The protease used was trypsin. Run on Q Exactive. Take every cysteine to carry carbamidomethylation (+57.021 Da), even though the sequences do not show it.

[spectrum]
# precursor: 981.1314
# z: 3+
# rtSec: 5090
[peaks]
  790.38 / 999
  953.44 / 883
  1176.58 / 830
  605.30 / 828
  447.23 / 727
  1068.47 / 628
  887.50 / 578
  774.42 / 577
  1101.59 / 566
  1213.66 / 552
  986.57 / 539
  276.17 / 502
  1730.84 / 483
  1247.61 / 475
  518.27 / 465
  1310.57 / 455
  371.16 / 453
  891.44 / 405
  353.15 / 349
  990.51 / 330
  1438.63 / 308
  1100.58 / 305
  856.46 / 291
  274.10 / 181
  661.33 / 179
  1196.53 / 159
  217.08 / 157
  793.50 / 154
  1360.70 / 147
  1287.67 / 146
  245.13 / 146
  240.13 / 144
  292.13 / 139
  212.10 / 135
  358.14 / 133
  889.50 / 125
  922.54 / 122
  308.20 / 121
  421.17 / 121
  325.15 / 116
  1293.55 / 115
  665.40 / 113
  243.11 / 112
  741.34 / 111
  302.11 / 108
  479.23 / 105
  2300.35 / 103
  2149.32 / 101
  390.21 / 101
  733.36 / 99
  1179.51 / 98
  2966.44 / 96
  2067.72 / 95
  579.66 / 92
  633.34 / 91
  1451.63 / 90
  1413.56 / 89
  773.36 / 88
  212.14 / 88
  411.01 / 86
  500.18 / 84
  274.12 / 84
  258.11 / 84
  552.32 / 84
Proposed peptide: KGDFNVILVDWSEGANQDYGQSAGNTR
Confidence in the match: near certain
Modified residues: none; Chemical formula: C126H189N37O45; Calculated mass: 2940.3638 Da; Precursor error: +2.9 ppm; Cleavages seen: 18 of 26; Observed mass: 2940.372 Da
Explained peaks: {"217.08": "SE internal", "243.11": "NQ internal", "258.11": "EGA internal", "274.10": "SEG internal", "274.12": "WS internal", "276.17": "y2", "302.11": "DW internal", "358.14": "NQD internal", "390.21": "y3", "447.23": "y4", "518.27": "y5", "605.30": "y6", "633.34": "a6", "661.33": "b6", "733.36": "y7", "774.42": "b7", "790.38": "y8", "887.50": "b8", "953.44": "y9", "986.57": "b9", "1068.47": "y10", "1101.59": "b10", "1179.51": "y11-NH3", "1196.53": "y11", "1287.67": "b11", "1293.55": "y12-NH3", "1310.57": "y12", "1438.63": "y14"}